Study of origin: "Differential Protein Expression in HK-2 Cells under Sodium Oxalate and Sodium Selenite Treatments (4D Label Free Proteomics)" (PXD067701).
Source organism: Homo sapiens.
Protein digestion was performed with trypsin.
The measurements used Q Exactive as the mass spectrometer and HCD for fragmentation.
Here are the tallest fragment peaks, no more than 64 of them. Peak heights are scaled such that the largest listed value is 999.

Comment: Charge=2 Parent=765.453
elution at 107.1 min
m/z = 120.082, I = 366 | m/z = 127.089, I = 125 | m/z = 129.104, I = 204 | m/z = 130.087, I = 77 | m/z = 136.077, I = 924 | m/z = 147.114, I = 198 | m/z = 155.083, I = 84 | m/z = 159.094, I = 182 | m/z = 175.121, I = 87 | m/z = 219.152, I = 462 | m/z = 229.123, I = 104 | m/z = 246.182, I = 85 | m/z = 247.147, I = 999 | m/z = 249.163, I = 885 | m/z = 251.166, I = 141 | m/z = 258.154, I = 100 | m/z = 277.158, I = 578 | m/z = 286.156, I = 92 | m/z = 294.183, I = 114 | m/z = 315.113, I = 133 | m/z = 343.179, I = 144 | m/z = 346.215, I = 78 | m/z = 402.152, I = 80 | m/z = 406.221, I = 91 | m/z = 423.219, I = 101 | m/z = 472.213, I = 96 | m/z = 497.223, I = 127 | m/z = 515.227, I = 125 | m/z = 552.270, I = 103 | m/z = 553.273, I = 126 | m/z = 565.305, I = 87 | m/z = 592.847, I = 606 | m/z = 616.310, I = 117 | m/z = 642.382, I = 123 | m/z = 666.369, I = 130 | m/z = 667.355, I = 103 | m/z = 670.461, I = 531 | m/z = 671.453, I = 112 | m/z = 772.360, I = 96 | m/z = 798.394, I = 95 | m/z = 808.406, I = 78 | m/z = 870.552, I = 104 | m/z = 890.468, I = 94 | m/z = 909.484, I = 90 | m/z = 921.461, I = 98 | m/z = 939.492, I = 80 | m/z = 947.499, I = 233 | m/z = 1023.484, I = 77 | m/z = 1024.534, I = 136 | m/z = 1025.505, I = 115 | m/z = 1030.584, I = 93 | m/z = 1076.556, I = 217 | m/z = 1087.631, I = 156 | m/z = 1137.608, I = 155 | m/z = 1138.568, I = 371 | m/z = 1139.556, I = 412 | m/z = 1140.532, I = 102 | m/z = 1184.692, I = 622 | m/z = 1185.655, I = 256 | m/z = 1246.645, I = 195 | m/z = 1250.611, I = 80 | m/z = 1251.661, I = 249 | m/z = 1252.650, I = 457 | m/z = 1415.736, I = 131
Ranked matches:
1. VFVPGC[+57.0215]SIPLTIVK - high, 99%
Mods: carbamidomethylation on C6
Elemental formula: C72H120N16O18S
Monoisotopic mass: 1528.8687 Da
Explained intensity: 34%
Source protein: Arginine--tRNA ligase, cytoplasmic (RARS1, P54136)
Position in protein: 364-377
Organism: Homo sapiens
Precursor neutral mass: 1528.891 Da
Peptide ends: one end was not made by the enzyme
Order not fixed by the main ion series: V1-F2, G5-I8, P9-I12
Fragment ions: 120.082 (imm F); 129.104 (y1-H2O); 130.087 (y1-NH3); 147.114 (y1); 219.152 (a2); 246.182 (y2); 247.147 (b2); 346.215 (b3); 402.152 (internal PGC[+57.0215]S); 592.847 (y11^2); 642.382 (y12^2); 670.461 (y6); 939.492 (b9-H2O); 1087.631 (y10); 1184.692 (y11)